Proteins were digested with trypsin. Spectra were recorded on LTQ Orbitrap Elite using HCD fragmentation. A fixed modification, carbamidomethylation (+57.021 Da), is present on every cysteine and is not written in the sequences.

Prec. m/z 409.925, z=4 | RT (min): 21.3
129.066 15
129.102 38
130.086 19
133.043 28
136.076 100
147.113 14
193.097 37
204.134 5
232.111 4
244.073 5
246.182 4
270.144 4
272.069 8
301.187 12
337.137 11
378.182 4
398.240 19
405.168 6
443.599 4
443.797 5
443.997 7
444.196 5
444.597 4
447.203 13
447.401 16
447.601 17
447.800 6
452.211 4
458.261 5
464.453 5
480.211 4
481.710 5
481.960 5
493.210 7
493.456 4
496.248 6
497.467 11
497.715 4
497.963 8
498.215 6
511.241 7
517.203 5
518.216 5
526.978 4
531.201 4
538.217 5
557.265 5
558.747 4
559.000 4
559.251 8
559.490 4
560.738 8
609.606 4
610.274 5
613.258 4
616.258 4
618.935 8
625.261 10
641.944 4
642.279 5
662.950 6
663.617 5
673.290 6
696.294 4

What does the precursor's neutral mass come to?
The expression (m/z − 1.00728) × 4 evaluates to 1635.671 Da.

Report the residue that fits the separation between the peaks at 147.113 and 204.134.
Subtraction gives 57.021, which matches the residue mass of glycine (G) (57.021).

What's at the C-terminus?
Lysine (K)

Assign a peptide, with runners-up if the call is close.
QCVEGCHAHCPPGK [99%]

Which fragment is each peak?
y1-H2O = 129.102; y1-NH3 = 130.086; immonium C(cam) = 133.043; y1 = 147.113; y2 = 204.134; b2-NH3 = 272.069; y3 = 301.187; y4 = 398.240; y8^2 = 452.211; b4 = 517.203; b9-H2O^2 = 531.201; y10^2 = 560.738; y11-H2O^2 = 616.258; y11^2 = 625.261

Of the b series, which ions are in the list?
b4.

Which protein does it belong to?
von Willebrand factor (VWF, P04275), residues 1168 to 1181.